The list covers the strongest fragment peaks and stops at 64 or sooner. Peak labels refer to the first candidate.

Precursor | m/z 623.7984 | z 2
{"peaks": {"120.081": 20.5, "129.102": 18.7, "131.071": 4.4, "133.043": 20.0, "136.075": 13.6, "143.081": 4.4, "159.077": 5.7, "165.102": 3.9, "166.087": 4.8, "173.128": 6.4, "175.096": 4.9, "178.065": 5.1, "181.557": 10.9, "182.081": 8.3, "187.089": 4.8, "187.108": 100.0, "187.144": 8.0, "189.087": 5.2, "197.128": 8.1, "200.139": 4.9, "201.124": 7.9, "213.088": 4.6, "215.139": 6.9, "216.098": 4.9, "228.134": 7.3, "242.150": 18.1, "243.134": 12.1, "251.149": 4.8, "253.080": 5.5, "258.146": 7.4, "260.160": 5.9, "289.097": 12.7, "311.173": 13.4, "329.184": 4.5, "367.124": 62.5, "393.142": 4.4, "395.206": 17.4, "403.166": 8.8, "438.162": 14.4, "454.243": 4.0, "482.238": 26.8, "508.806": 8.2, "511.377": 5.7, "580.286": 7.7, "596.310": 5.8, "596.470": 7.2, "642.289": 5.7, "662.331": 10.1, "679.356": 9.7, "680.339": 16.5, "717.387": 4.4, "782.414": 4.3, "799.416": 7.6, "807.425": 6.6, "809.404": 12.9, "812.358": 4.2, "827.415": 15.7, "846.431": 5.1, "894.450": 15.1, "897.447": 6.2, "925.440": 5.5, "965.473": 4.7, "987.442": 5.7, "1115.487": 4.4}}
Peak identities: y2 260.160 | y10(2+) 580.286 | b2 159.077 | b3 258.146 | b4 395.206 | b5 482.238 | b7 680.339 | b8 827.415 | b9 987.442 | b10 1115.487 | y2-H2O 242.150 | y2-NH3 243.134 | y3-NH3 403.166 | b7-H2O 662.331 | b8-H2O 809.404 | a5 454.243 | a8 799.416 | imm. F 120.081 | imm. C(cam) 133.043
Suggested sequence: SAVHSPTFC[Carbamidomethyl]QL
Posterior probability: 99%
Mods: carbamidomethylation on C9
Chemical formula: C54H83N15O17S
Explained intensity: 33%
Source protein: Ribonucleoprotein PTB-binding 1 (RAVER1, Q8IY67)
Location: 243-253
Observed mass: 1245.582 Da
Stretches of unproven order: P6-T7

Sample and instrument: Biological source: Homo sapiens. The protease used was chymotrypsin. Acquisition: HCD on Orbitrap Eclipse.